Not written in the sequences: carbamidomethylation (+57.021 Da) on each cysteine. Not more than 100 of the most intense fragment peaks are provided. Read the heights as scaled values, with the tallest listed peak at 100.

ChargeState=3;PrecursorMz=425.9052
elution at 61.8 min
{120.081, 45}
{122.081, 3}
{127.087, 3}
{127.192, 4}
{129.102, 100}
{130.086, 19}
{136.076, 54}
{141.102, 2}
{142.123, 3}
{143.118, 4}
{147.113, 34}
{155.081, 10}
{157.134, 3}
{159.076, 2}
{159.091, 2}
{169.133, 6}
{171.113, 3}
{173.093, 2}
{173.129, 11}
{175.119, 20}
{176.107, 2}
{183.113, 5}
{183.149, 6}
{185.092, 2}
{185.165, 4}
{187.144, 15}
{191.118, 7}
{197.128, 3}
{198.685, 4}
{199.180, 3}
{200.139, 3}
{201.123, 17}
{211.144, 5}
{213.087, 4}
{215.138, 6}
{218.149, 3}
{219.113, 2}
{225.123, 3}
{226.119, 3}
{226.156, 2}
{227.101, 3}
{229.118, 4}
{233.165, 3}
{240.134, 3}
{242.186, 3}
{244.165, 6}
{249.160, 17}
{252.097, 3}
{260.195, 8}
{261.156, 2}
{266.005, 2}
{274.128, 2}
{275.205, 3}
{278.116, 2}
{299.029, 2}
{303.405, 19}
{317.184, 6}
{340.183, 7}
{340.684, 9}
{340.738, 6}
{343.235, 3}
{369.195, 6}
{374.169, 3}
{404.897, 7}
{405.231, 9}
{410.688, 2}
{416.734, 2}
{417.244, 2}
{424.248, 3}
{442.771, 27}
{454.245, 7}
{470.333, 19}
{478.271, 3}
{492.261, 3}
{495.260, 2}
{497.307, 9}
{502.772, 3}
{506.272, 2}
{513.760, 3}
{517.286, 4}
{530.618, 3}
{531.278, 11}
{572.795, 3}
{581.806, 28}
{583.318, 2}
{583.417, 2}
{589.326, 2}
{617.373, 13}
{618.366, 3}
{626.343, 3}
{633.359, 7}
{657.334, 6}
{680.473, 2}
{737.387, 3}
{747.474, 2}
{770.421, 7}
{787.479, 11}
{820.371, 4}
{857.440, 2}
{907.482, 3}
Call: LTGPHLCPGPVK, 0.90
Theoretical neutral mass: 1274.6805 Da
Error: +10.4 ppm
Fragment annotation:
  129.102 y1-H2O
  130.086 y1-NH3
  147.113 y1
  187.144 a2
  197.128 b2-H2O
  215.138 b2
  244.165 a3
  249.160 y5++
  343.235 y3
  454.245 y8++
  497.307 y5
  502.772 y9++
  506.272 b5
  531.278 y10++
  572.795 y11-H2O++
  581.806 y11++
  657.334 y6
  770.421 y7
  907.482 y8

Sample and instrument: The proteins had been digested by trypsin. Acquired with HCD fragmentation.